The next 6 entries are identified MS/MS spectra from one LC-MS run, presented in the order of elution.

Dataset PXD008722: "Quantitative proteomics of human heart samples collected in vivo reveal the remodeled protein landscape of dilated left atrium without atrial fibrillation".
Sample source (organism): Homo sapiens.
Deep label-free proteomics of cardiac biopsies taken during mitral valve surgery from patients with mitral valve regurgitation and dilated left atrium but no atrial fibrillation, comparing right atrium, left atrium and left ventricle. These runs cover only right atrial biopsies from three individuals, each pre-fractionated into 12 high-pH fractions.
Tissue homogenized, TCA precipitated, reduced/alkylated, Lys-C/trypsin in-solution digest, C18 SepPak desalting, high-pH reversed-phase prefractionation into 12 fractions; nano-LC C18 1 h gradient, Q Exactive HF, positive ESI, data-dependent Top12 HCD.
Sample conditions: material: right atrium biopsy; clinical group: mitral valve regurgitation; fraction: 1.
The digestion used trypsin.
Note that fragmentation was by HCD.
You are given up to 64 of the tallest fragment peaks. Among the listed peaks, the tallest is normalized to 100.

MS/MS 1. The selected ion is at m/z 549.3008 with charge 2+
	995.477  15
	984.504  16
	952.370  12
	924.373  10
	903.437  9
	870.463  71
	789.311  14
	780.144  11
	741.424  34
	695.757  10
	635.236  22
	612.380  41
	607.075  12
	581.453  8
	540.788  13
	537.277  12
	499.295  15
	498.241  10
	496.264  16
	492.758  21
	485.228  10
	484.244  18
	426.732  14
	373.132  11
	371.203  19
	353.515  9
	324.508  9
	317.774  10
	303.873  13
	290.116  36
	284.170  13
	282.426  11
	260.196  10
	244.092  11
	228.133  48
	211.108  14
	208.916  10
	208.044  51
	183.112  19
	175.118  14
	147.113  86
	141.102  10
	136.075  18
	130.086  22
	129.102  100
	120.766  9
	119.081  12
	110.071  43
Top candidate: LNEELKSHK (high, 99%)
Calculated monoisotopic mass: 1096.5877 Da
Protein: Early endosome antigen 1 (EEA1, Q15075)
Residues: 1143-1151
Assignments:
m/z 129.102: y1-H2O
m/z 147.113: y1
m/z 870.463: y7
m/z 228.133: b2
m/z 110.071: Imm-H
m/z 612.380: y5
m/z 741.424: y6
m/z 130.086: y1-NH3
m/z 492.758: y8^2
m/z 371.203: y3
m/z 484.244: y8-NH3^2
m/z 984.504: y8
m/z 499.295: y4
m/z 426.732: y7-H2O^2
m/z 211.108: b2-NH3
m/z 284.170: y2
m/z 540.788: p-NH3^2
m/z 373.132: internal NEE
m/z 244.092: internal NE

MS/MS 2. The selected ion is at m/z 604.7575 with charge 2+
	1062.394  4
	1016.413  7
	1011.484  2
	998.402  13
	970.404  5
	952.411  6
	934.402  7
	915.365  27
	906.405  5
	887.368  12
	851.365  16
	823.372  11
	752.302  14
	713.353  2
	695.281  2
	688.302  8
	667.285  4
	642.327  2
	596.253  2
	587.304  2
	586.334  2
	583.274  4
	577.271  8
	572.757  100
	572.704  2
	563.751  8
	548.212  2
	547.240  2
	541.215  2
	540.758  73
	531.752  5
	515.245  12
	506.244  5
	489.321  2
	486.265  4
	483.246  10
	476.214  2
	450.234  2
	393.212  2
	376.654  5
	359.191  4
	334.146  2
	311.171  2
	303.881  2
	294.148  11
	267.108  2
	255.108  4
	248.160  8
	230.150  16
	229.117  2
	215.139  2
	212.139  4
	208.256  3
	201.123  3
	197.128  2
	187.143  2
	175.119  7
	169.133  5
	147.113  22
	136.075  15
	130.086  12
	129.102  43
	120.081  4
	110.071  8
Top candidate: DREM(ox)FGYM(ox)K (high, 99%)
Calculated monoisotopic mass: 1207.5002 Da
Assignments:
m/z 572.757: p-CH4SO^2
m/z 129.102: y1-H2O
m/z 915.365: b7
m/z 147.113: y1
m/z 230.150: y2-CH4SO
m/z 851.365: b7-CH4SO
m/z 136.075: Imm-Y
m/z 752.302: b6
m/z 998.402: b8-CH4SO
m/z 130.086: y1-NH3
m/z 887.368: a7
m/z 515.245: y8-CH4SO^2
m/z 294.148: y2
m/z 688.302: b6-CH4SO
m/z 376.654: b6^2
m/z 1062.394: b8
m/z 667.285: a5
m/z 120.081: Imm-F
m/z 255.108: b2-NH3
m/z 548.212: b4
m/z 393.212: y3-CH4SO
m/z 450.234: y4-CH4SO
m/z 547.240: y8^2
m/z 695.281: b5

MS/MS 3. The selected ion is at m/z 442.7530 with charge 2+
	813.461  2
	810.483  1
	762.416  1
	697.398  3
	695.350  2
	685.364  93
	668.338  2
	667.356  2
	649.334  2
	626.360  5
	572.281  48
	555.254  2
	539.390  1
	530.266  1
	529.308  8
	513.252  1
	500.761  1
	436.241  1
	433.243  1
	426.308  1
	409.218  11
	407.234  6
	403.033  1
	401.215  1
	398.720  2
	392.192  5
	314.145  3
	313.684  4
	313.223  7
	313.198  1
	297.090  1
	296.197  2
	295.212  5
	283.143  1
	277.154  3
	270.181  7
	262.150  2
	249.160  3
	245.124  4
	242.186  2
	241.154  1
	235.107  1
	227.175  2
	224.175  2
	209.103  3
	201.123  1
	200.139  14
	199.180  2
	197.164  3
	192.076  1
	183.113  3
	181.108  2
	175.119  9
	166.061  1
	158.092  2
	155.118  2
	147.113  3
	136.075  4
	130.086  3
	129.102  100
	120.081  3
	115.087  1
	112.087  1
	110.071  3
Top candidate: AKLYFSR (high, 99%)
Calculated monoisotopic mass: 883.4916 Da
Protein: Glycogen debranching enzyme (AGL, P35573)
Residues: 1461-1467
Assignments:
m/z 685.364: y5
m/z 572.281: y4
m/z 200.139: b2
m/z 409.218: y3
m/z 175.119: y1
m/z 313.223: b3
m/z 407.234: y6^2
m/z 295.212: b3-H2O
m/z 392.192: y3-NH3
m/z 136.075: Imm-Y
m/z 245.124: y2-NH3
m/z 183.113: b2-NH3
m/z 277.154: internal LY
m/z 249.160: internal LY-CO
m/z 120.081: Imm-F
m/z 262.150: y2
m/z 555.254: y4-NH3
m/z 398.720: y6-NH3^2
m/z 668.338: y5-NH3
m/z 667.356: y5-H2O
m/z 158.092: y1-NH3
m/z 242.186: internal KL
m/z 813.461: y6
m/z 296.197: b3-NH3
m/z 112.087: Imm-R-NH3
m/z 235.107: internal FS

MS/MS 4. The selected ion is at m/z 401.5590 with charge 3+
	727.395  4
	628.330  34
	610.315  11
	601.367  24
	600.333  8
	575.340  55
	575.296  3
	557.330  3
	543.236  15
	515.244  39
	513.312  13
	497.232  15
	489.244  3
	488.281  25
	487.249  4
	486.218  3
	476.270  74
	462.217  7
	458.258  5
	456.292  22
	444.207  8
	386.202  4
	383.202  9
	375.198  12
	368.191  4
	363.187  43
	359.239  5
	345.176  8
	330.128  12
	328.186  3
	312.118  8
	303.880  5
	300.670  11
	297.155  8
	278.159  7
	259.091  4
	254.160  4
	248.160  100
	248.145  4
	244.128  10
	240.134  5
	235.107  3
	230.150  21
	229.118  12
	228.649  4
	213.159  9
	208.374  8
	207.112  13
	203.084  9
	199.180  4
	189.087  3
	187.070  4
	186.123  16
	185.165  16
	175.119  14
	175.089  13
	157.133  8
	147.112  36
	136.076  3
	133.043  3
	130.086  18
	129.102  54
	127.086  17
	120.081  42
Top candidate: GKEEALVLDTK (high, 99%)
Calculated monoisotopic mass: 1201.6554 Da
Protein: Protein unc-45 homolog B (UNC45B, Q8IWX7)
Residues: 262-272
Assignments:
m/z 248.160: y2
m/z 476.270: y4
m/z 575.340: y5
m/z 129.102: y1-H2O
m/z 363.187: y3
m/z 515.244: b5
m/z 147.112: y1
m/z 628.330: b6
m/z 230.150: y2-H2O
m/z 130.086: y1-NH3
m/z 186.123: b2
m/z 185.165: internal LV-CO
m/z 497.232: b5-H2O
m/z 330.128: internal EEA
m/z 229.118: internal LD
m/z 610.315: b6-H2O
m/z 213.159: internal LV
m/z 297.155: b3-H2O
m/z 312.118: internal EEA-H2O
m/z 345.176: y3-H2O
m/z 444.207: b4
m/z 600.333: a6
m/z 458.258: y4-H2O
m/z 259.091: internal EE
m/z 727.395: b7
m/z 487.249: a5
m/z 557.330: y5-H2O
m/z 328.186: internal VLD

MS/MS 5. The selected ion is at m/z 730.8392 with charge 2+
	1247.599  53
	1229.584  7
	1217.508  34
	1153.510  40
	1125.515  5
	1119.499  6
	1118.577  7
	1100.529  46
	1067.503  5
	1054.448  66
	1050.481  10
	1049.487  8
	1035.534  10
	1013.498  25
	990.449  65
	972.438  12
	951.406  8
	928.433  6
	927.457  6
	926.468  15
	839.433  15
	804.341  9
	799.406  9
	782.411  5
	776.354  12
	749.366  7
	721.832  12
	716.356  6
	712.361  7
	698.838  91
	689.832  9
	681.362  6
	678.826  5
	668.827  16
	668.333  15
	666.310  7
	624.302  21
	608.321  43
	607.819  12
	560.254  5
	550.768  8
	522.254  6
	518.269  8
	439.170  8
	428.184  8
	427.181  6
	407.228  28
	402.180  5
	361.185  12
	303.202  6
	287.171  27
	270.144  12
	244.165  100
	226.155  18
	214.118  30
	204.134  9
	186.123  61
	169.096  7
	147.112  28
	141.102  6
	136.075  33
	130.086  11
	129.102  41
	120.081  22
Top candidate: ERM(ox)TELYDYPK (high, 99%)
Calculated monoisotopic mass: 1459.6653 Da
Protein: Prolyl endopeptidase (PREP, P48147)
Residues: 65-75
Assignments:
m/z 244.165: y2
m/z 698.838: p-CH4SO^2
m/z 1054.448: b8
m/z 990.449: b8-CH4SO
m/z 129.102: y1-H2O
m/z 1153.510: b9-CH4SO
m/z 1217.508: b9
m/z 136.075: Imm-Y
m/z 147.112: y1
m/z 407.228: y3
m/z 226.155: y2-H2O
m/z 776.354: b6
m/z 721.832: p-H2O^2
m/z 130.086: y1-NH3
m/z 712.361: b6-CH4SO
m/z 666.310: y10^2
m/z 522.254: y4

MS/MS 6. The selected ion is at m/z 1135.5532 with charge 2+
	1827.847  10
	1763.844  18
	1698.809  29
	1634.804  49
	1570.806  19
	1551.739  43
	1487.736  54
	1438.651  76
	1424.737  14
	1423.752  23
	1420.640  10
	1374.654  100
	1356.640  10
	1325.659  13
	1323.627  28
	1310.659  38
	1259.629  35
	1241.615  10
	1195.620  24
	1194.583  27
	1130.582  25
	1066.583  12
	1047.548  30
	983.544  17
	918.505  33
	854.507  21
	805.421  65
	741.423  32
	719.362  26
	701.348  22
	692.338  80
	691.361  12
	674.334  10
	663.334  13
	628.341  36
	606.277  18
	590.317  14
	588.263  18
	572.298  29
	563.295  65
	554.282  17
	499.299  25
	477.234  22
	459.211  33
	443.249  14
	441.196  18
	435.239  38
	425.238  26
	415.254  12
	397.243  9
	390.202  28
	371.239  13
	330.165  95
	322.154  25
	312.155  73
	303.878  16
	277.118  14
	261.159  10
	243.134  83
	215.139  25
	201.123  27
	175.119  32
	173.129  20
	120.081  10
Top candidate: IESLEFLDEM(ox)ELLEQLM(ox)R (high, 99%)
Calculated monoisotopic mass: 2269.0858 Da
Protein: Leucine carboxyl methyltransferase 1 (LCMT1, Q9UIC8)
Residues: 296-313
Assignments:
m/z 1374.654: y11-CH4SO
m/z 330.165: b3
m/z 243.134: b2
m/z 692.338: y5
m/z 1438.651: y11
m/z 312.155: b3-H2O
m/z 805.421: y6
m/z 563.295: y4
m/z 1487.736: y12-CH4SO
m/z 1634.804: y13-CH4SO
m/z 1551.739: y12
m/z 435.239: y3
m/z 628.341: y5-CH4SO
m/z 1259.629: y10-CH4SO
m/z 459.211: internal ESLE
m/z 918.505: y7
m/z 741.423: y6-CH4SO
m/z 175.119: y1
m/z 1047.548: y8
m/z 1698.809: y13
m/z 390.202: internal LEF
m/z 1323.627: y10
m/z 1194.583: y9
m/z 201.123: internal SL
m/z 719.362: b6
m/z 425.238: b4-H2O
m/z 1130.582: y9-CH4SO
m/z 322.154: y2
m/z 215.139: a2
m/z 499.299: y4-CH4SO
m/z 701.348: b6-H2O
m/z 477.234: internal SLEF
m/z 854.507: y7-CH4SO
m/z 173.129: internal SL-CO
m/z 1763.844: y14-CH4SO
m/z 554.282: b5-H2O
m/z 983.544: y8-CH4SO
m/z 443.249: b4
m/z 277.118: internal EF
m/z 371.239: y3-CH4SO
m/z 691.361: a6
m/z 415.254: a4
m/z 674.334: y5-H2O
m/z 120.081: Imm-F
m/z 261.159: internal FL
m/z 1827.847: y14
m/z 1420.640: y11-H2O